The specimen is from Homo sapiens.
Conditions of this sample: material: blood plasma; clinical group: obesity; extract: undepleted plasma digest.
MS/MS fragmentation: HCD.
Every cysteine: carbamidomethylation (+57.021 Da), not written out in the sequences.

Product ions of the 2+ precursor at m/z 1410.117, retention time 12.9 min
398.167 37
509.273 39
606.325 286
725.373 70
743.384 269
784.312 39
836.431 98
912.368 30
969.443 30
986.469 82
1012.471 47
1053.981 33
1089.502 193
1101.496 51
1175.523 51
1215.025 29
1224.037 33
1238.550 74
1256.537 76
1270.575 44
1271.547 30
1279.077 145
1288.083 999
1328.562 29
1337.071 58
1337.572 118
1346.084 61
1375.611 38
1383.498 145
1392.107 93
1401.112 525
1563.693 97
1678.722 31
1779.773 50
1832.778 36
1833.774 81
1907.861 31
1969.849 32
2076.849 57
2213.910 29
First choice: EDPQGDAAQKTDTSHHDQDHPTFNK
ID confidence: confident
Theoretical neutral mass: 2818.2179 Da | Matched intensity: 85% | Protein match: Alpha-1-antitrypsin (SERPINA1, P01009) | Residues: 25-49 | Taxon: Homo sapiens
Assignments: 1288.083 = y23++, 1401.112 = precursor-H2O++, 606.325 = y5, 743.384 = y6, 1089.502 = y19++, 1279.077 = y23-H2O++, 1337.572 = b24++ isotope, 1563.693 = y13, 986.469 = y8, 1833.774 = b17, 1256.537 = b12, 1238.550 = y10, 725.373 = y6-H2O, 1337.071 = b24++, 2076.849 = b19, 1175.523 = y21++, 1101.496 = y9, 1779.773 = y15, 509.273 = y4, 784.312 = b8, 1375.611 = y11, 398.167 = internal DPQG, 1053.981 = y18++, 1907.861 = y16, 1678.722 = y14, 912.368 = b9, 969.443 = y8-NH3, 2213.910 = b20, 1328.562 = b24-NH3++